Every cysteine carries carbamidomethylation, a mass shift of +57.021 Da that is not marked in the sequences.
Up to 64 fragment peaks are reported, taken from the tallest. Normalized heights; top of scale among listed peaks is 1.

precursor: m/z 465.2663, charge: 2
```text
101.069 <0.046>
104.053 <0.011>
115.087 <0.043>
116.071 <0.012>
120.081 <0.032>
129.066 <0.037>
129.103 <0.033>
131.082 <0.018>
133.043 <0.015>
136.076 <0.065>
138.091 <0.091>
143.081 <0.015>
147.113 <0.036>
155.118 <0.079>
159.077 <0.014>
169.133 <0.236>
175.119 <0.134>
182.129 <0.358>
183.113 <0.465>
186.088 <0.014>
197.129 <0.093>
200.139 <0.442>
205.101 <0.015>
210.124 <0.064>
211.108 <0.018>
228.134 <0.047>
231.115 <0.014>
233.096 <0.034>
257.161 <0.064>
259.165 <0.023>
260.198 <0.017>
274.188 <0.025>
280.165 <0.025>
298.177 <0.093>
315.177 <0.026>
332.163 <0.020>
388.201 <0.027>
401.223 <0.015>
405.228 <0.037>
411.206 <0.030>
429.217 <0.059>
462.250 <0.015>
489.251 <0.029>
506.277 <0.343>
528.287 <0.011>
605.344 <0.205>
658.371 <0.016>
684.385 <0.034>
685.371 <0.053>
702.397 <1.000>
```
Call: QVPVTMVR 99%
Modified residues: none
Elemental formula: C40H72N12O11S
Calculated mass: 928.5164 Da
Explained intensity: 68%
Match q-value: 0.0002
From protein: Coenzyme A disulfide reductase (TPE_2679, S6A585)
Position in protein: 453-460
Precursor neutral mass: 928.518 Da
Order not shown by the fragments: Q1-V2
Peaks accounted for: a1 101.069, imm. M 104.053, internal VP-CO 169.133, y1 175.119, internal VP 197.129, a2 200.139, internal TM-CO 205.101, b2-H2O 210.124, b2-NH3 211.108, b2 228.134, internal MV 231.115, internal TM 233.096, y2-NH3 257.161, y2 274.188, internal PVT-H2O 280.165, internal PVT 298.177, internal VTM 332.163, y3-NH3 388.201, y3 405.228, internal PVTM 429.217, y4-NH3 489.251, y4 506.277, internal PVTMV 528.287, y5 605.344, y6-H2O 684.385, y6-NH3 685.371, y6 702.397

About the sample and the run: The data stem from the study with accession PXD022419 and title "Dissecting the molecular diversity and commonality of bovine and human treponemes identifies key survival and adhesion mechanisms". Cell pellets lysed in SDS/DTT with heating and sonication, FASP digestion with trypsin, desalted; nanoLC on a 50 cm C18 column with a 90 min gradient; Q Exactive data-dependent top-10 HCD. The protease used was trypsin. The instrument in this experiment was Q Exactive.